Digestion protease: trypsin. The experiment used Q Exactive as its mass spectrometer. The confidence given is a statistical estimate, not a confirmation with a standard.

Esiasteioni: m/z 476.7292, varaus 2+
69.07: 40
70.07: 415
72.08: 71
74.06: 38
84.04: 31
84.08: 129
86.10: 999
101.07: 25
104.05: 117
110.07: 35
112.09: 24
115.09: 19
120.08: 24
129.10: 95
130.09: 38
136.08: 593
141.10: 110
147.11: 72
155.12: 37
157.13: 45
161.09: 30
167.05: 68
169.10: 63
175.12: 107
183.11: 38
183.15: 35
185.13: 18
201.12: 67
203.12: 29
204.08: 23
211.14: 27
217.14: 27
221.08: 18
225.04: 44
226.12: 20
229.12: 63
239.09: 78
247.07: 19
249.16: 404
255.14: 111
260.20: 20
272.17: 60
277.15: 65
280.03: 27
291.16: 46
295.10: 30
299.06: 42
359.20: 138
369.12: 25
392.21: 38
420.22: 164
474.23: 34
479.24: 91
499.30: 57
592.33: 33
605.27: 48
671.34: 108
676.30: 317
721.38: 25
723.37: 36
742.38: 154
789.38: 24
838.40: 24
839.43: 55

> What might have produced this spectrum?
YIAMDSPR (0.99)

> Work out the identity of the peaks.
70.07 (immonium P) | 86.10 (immonium L/I) | 104.05 (immonium M) | 112.09 (immonium R-NH3) | 136.08 (immonium Y) | 157.13 (IA-CO internal) | 175.12 (y1) | 185.13 (IA internal) | 247.07 (MD internal) | 249.16 (a2) | 255.14 (y2-NH3) | 272.17 (y2) | 277.15 (b2) | 359.20 (y3) | 474.23 (y4) | 605.27 (y5) | 676.30 (y6) | 789.38 (y7)